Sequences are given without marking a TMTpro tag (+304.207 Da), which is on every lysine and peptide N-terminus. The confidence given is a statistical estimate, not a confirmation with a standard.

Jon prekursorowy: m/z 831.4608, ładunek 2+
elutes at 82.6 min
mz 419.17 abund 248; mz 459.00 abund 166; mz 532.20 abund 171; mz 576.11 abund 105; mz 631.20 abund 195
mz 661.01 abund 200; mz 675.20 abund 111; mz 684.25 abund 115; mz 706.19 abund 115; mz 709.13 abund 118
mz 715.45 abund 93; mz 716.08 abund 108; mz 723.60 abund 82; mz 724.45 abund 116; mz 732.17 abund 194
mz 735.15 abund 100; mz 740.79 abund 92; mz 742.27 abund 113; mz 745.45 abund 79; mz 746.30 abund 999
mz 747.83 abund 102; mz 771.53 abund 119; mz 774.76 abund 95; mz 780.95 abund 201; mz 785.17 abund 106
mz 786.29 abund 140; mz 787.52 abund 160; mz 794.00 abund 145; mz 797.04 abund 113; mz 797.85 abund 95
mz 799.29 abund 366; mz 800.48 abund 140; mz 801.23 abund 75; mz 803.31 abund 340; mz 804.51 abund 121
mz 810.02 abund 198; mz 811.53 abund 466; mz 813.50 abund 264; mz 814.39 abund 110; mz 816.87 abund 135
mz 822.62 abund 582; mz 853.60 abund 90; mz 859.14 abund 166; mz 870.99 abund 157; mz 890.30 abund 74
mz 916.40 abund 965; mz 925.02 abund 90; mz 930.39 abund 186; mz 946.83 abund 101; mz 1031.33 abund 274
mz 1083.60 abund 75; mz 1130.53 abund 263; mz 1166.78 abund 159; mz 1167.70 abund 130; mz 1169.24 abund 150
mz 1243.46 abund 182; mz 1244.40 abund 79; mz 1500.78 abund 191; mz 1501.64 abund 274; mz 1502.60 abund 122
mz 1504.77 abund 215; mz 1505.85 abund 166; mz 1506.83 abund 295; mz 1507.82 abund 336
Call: NLVDLAGSENIGR (0.99)
Modifications: only the fixed ones
Molecular formula: C64[13C]7H121N19[15N]2O24
Mass error: +0.1 ppm
Share of listed intensity explained: 44%
Cleavages seen: 8 of 12
Assigned peaks: 746.30 (b4) | 916.40 (y9) | 822.62 (parent-H2O 2+) | 803.31 (y8) | 1031.33 (y10) | 1130.53 (y11) | 419.17 (b1) | 631.20 (b3) | 732.17 (y7) | 930.39 (b6) | 1243.46 (y12) | 532.20 (b2) | 859.14 (b5) | 459.00 (y4) | 786.29 (y8-NH3) | 675.20 (y6) | 785.17 (y8-H2O) | 1244.40 (y12 isotope)

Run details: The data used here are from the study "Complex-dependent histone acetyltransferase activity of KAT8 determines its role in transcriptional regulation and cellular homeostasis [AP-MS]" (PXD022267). Origin (species): Homo sapiens. Experimental condition: strain: THP-1; material: cells, anti-FLAG immunoprecipitate; treatment: anti-FLAG pull-down; mixed bait: parental, FLAG-KANSL2, FLAG-KANSL3, FLAG-KAT8. Proteins were digested with trypsin. Fragmentation: CID; instrument: Orbitrap Fusion Lumos. Fragments were measured at unit resolution, so match them within 0.5 m/z.